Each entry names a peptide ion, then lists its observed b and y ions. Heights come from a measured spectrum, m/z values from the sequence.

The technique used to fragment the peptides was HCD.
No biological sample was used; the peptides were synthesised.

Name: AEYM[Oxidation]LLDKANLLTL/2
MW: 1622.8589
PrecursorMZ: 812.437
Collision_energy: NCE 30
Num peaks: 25
132.102 10 y1
201.087 26 b2
233.150 100 y2
346.234 7 y3
364.150 28 b3
490.742 4 b8 2+
511.186 34 b4
526.260 9 b9 2+
583.282 53 b10 2+
624.270 25 b5
639.824 35 b11 2+
696.366 4 b12 2+
737.354 20 b6
746.889 11 b13 2+
772.493 4 y7
852.381 13 b7
887.520 17 y8
980.476 5 b8
1000.604 14 y9
1051.513 17 b9
1113.688 6 y10
1165.556 51 b10
1260.723 5 y11
1278.640 40 b11
1391.724 12 b12

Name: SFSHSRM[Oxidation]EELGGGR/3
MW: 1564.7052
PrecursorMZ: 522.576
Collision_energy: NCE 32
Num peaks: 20
175.119 4 y1
235.108 22 b2
289.162 4 y3
322.140 5 b3
346.183 34 y4
351.670 4 b6 2+
425.187 2 b7 2+
459.199 4 b4
459.267 24 y5
489.709 6 b8 2+
510.748 6 y9 2+
546.231 2 b5
554.264 44 y10 2+
588.310 10 y6
610.772 4 b10 2+
622.794 32 y11 2+
666.310 100 y12 2+
717.353 4 y7
739.844 5 y13 2+
864.388 2 y8

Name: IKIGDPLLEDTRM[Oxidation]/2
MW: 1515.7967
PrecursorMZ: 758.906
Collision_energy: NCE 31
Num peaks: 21
166.053 13 y1
242.186 60 b2
355.270 25 b3
412.292 4 b4
423.202 42 y3
495.750 7 y8 2+
527.319 64 b5
538.229 9 y4
638.316 5 y11 2+
667.272 11 y5
702.364 33 y12 2+
737.456 5 b7
780.356 11 y6
850.540 5 b8
893.440 4 y7
979.582 4 b9
990.492 100 y8
1094.609 16 b10
1105.519 7 y9
1162.541 40 y10
1275.625 44 y11

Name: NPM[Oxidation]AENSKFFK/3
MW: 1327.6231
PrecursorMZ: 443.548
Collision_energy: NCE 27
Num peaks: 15
147.113 38 y1
212.103 12 b2
294.181 21 y2
328.692 17 y5 2+
385.713 38 y6 2+
441.250 54 y3
450.235 21 y7 2+
485.753 100 y8 2+
559.271 33 y9 2+
569.345 8 y4
607.797 46 y10 2+
656.377 8 y5
770.420 8 y6
899.462 4 y7
970.499 8 y8

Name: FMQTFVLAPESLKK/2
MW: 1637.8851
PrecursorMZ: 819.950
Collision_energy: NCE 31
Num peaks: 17
147.113 11 y1
275.208 11 y2
279.116 14 b2
407.175 28 b3
475.324 6 y4
508.222 19 b4
655.291 11 b5
680.895 11 y12 2+
701.419 75 y6
746.416 6 y13 2+
754.359 6 b6
772.456 67 y7
885.540 100 y8
984.609 69 y9
1131.677 50 y10
1232.725 39 y11
1360.783 11 y12

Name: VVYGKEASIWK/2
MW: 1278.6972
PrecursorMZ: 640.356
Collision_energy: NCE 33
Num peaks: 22
147.113 30 y1
199.144 49 b2
333.192 46 y2
362.207 4 b3
431.245 11 y7 2+
446.276 6 y3
459.756 14 y8 2+
533.308 14 y4
541.287 80 y9 2+
547.324 2 b5
590.822 25 y10 2+
604.345 26 y5
676.366 4 b6
733.388 39 y6
747.404 6 b7
834.436 9 b8
861.483 17 y7
918.504 65 y8
947.520 9 b9
1081.568 100 y9
1133.599 2 b10
1180.636 6 y10

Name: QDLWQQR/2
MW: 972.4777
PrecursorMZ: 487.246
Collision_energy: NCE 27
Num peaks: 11
175.119 15 y1
244.093 24 b2
303.178 41 y2
309.161 16 y4 2+
357.177 17 b3
365.703 7 y5 2+
431.236 100 y3
543.256 3 b4
617.315 86 y4
730.399 47 y5
845.426 17 y6

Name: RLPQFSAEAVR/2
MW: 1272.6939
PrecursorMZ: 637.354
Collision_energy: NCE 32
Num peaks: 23
175.119 94 y1
270.192 25 b2
274.187 5 y2
345.224 56 y3
365.206 2 b6 2+
465.246 13 b8 2+
474.267 2 y4
495.304 9 b4
500.764 12 b9 2+
502.762 31 y9 2+
545.304 4 y5
559.304 2 y10 2+
632.336 11 y6
642.372 10 b5
729.404 10 b6
779.405 19 y7
800.441 15 b7
907.463 7 y8
929.484 67 b8
1000.521 44 b9
1004.516 100 y9
1099.589 39 b10
1117.600 40 y10

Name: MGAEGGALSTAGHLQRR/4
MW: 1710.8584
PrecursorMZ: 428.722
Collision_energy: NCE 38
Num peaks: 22
175.119 38 y1
189.069 14 b2
260.106 10 b3
286.685 2 y4 2+
355.214 10 y5 2+
383.725 22 y6 2+
389.149 3 b4
419.244 34 y7 2+
446.170 2 b5
459.279 3 y3
469.768 37 y8 2+
503.192 6 b6
513.284 100 y9 2+
569.826 18 y10 2+
572.363 5 y4
574.229 5 b7
605.344 2 y11 2+
633.855 4 y12 2+
662.366 11 y13 2+
726.887 3 y14 2+
766.443 2 y6
837.480 1 y7

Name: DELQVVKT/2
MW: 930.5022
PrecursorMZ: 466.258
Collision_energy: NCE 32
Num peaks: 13
120.066 20 y1
245.077 100 b2
248.160 70 y2
344.224 5 y6 2+
347.229 24 y3
358.161 13 b3
446.297 29 y4
486.219 17 b4
574.356 30 y5
585.288 19 b5
684.356 4 b6
687.440 42 y6
816.483 5 y7